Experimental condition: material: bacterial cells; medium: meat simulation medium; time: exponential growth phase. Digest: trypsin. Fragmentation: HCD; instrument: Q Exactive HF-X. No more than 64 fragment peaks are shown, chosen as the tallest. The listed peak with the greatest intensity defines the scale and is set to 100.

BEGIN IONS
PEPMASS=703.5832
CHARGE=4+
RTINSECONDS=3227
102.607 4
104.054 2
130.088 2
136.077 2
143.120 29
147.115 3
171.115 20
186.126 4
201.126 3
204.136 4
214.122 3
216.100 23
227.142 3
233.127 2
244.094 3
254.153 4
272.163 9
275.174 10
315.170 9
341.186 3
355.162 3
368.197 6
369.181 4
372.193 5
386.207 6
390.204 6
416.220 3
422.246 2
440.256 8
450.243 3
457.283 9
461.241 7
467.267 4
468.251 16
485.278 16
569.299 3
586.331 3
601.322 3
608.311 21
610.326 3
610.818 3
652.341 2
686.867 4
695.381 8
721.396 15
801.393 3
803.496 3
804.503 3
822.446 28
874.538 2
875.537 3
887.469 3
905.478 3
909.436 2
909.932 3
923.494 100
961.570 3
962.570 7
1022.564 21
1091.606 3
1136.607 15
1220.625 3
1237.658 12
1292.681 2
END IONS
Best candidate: AVTTPTYEMSEDDEDYHLIHGLFK, probability 90%
Formula: C125H183N29O43S | Monoisotopic mass: 2810.2745 Da | Explained intensity: 16% | Observed mass: 2810.304 Da | Order taken from the database: A1-V2, T4-M9, S10-E11, D12-G21, L22-F23
Explained peaks:
147.115,y1
204.136,y3 2+
801.393,y13 2+
909.436,y15 2+
171.115,b2
272.163,b3
130.088,y1-NH3
254.153,b3-H2O
143.120,a2
104.054,imm(M)
136.077,imm(Y)
909.932,y15 2+ isotope
Likely interfering peptide: GITNVTTIFADGAK/2 at m/z 704.39, with y3 275.174, b4 386.207, y4 390.204, y5 461.241, b5 485.278, b6 586.331, y6 608.311, y7 721.396, y8 822.446, y9 923.494, y10 1022.564, y11 1136.607, y12 1237.658